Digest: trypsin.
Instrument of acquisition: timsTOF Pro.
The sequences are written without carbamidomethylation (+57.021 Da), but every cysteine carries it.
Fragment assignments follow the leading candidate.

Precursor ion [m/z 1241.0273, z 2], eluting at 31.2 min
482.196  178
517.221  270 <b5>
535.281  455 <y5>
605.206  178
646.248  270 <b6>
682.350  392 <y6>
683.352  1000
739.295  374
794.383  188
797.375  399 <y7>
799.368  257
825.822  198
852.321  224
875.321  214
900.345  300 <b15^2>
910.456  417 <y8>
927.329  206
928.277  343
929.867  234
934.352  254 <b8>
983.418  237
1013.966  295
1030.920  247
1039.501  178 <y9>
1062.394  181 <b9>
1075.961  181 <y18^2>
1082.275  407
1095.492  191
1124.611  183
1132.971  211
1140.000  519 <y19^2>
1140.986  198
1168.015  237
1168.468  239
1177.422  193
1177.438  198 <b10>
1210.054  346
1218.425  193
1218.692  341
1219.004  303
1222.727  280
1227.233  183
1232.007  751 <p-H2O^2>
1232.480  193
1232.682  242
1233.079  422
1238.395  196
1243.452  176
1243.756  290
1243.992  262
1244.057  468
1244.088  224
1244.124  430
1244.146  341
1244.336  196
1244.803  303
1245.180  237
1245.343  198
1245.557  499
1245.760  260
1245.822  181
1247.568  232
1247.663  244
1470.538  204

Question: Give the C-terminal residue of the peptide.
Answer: Lysine, K.

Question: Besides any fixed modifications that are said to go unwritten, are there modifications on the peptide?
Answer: No.

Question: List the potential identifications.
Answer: SDKGEEQCQDHQELDFISGMK, very strong, 99%